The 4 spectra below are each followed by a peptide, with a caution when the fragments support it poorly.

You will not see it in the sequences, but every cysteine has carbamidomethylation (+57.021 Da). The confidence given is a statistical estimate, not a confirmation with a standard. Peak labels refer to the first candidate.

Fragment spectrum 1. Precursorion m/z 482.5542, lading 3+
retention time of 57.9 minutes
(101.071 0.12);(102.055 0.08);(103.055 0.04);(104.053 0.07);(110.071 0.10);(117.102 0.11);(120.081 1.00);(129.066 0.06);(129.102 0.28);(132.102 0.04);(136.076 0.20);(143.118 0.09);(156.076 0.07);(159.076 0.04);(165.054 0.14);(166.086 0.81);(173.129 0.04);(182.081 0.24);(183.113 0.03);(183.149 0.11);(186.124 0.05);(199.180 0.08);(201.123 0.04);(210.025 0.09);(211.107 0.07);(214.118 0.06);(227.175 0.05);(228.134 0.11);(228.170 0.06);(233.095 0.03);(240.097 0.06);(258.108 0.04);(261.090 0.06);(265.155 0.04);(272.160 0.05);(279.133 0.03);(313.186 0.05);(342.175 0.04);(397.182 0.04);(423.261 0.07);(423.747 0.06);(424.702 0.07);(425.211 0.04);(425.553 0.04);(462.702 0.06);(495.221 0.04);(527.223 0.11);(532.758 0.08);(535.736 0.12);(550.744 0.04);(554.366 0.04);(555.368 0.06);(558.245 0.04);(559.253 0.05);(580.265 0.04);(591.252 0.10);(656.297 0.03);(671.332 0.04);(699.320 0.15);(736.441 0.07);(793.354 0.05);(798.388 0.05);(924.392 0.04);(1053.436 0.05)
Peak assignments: 166.09 y(1) +F; 265.16 y(2) +V; 129.10 b(2)²⁺ +KK; 793.35 b(6); 397.18 b(6)²⁺; 924.39 b(7) +M; 462.70 b(7)²⁺; 1053.44 b(8) +E; 527.22 b(8)²⁺; 591.25 b(9)²⁺ +Q; 228.13 QV internal; 233.10 ME-CO internal; 240.10 EQ-H2O internal; 258.11 EQ internal; 261.09 ME internal; 101.07 imm. Q; 102.06 imm. E; 104.05 imm. M; 120.08 imm. F
Candidates: {"KKMEM(+15.99)EMEQVF": "50%", "KKM(+15.99)EMEMEQVF": "45%"}
Same sequence; the site is what is uncertain.

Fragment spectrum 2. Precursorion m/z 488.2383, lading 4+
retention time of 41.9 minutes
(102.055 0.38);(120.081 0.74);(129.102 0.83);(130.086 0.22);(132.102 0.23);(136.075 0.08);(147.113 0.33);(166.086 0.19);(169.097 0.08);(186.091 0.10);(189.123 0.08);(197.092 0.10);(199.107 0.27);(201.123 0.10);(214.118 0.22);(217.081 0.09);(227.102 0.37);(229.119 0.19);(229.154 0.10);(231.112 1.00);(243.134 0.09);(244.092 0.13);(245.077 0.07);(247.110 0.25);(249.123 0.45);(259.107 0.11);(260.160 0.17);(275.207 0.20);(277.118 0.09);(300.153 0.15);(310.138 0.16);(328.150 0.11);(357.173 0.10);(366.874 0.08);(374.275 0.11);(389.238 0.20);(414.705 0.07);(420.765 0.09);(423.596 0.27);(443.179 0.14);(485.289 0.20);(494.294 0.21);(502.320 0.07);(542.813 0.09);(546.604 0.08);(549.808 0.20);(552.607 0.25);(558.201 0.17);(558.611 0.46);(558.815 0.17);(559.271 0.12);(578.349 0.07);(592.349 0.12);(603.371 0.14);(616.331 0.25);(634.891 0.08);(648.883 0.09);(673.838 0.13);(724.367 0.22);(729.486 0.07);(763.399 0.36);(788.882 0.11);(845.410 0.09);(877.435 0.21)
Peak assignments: 147.11 y(1) +K; 275.21 y(2) +K; 374.28 y(3) +V; 494.29 y(8)²⁺; 558.82 y(9)²⁺ +E; 616.33 y(10)²⁺ +D; 673.84 y(11)²⁺ +D; 724.37 y(12)²⁺ +T; 788.88 y(13)²⁺ +E; 558.61 y(14)³⁺ +P; 277.12 b(2) +EF; 129.10 y(1)-H2O; 130.09 y(1)-NH3; 420.77 y(7)-H2O²⁺; 485.29 y(8)-H2O²⁺; 549.81 y(9)-H2O²⁺; 259.11 b(2)-H2O; 102.06 a(1); 249.12 a(2); 310.14 PET-H2O internal; 328.15 PET internal; 443.18 PETD internal; 558.20 PETDD internal; 120.08 imm. F
Candidates: {"EFPETDDEEENKLVKK": "99%"}

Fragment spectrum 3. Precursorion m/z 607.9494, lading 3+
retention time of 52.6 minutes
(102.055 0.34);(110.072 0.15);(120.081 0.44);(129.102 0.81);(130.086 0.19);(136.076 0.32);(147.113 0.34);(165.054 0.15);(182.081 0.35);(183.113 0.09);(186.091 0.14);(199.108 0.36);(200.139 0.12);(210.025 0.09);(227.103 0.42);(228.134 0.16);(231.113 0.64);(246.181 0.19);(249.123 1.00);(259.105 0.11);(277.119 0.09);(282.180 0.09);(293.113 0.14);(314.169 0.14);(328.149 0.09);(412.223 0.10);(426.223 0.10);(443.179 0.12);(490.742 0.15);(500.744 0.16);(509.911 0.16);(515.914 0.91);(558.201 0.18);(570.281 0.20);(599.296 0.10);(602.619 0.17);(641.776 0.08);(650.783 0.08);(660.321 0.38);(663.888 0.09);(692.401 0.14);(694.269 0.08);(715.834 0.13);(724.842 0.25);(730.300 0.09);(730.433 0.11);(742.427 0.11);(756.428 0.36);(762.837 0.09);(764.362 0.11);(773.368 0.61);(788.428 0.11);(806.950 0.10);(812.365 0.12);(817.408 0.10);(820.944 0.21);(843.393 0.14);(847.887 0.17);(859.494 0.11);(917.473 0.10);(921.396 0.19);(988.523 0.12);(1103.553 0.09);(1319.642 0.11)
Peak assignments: 147.11 y(1) +K; 246.18 y(2) +V; 730.43 y(6); 859.49 y(7) +E; 988.52 y(8) +E; 1103.55 y(9) +D; 1319.64 y(11) +TD; 660.32 y(11)²⁺; 724.84 y(12)²⁺ +E; 773.37 y(13)²⁺ +P; 515.91 y(13)³⁺; 277.12 b(2) +EF; 129.10 y(1)-H2O; 130.09 y(1)-NH3; 715.83 y(12)-H2O²⁺; 764.36 y(13)-H2O²⁺; 259.11 b(2)-H2O; 102.06 a(1); 249.12 a(2); 328.15 PET internal; 443.18 PETD internal; 558.20 PETDD internal; 120.08 imm. F
Candidates: {"EFPETDDEEENKLVK": "99%"}

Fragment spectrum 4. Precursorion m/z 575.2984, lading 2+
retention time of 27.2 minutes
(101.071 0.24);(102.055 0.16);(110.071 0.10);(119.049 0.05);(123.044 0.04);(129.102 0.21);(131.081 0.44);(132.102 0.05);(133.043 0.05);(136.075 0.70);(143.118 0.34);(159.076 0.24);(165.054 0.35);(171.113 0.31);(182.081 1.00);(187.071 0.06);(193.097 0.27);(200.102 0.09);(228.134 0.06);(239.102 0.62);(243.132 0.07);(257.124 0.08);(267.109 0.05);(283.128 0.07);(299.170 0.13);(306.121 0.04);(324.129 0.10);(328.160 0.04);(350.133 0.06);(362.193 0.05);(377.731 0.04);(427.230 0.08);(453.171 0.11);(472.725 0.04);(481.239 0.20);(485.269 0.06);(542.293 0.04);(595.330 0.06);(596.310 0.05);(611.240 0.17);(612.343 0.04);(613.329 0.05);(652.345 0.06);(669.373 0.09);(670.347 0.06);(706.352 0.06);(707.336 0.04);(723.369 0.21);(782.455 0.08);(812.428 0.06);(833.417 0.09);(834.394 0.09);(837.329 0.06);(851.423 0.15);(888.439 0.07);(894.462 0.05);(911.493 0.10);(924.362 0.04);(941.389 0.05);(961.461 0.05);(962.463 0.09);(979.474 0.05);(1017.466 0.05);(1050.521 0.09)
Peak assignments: 182.08 y(1) +Y; 239.10 y(2) +G; 723.37 y(6); 851.42 y(7) +Q; 979.47 y(8) +Q; 1050.52 y(9) +A; 171.11 b(2) +VA; 299.17 b(3) +Q; 427.23 b(4) +Q; 669.37 b(6) +KN; 782.46 b(7) +L; 911.49 b(8) +E; 350.13 y(3)-H2O; 833.42 y(7)-H2O; 834.39 y(7)-NH3; 961.46 y(8)-H2O; 962.46 y(8)-NH3; 481.24 y(8)-H2O²⁺; 652.35 b(6)-NH3; 894.46 b(8)-NH3; 143.12 a(2); 159.08 EG-CO internal; 187.07 EG internal; 200.10 AQ internal; 228.13 NL internal; 243.13 LE internal; 257.12 QQ internal; 328.16 AQQ internal; 485.27 KNLE internal; 101.07 imm. Q; 102.06 imm. E; 136.08 imm. Y
Candidates: {"VAQQKNLEGY": "99%"}

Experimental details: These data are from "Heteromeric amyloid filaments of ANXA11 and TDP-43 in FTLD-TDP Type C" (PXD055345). Species of origin: Homo sapiens. The sample: material: prefrontal cortex, sarkosyl-insoluble filament extract; clinical group: FTLD-TDP type C; extract: sarkosyl-insoluble, chymotrypsin digest; fraction: 1. The digestion used chymotrypsin. Instrument = Q Exactive Plus; fragmentation = HCD.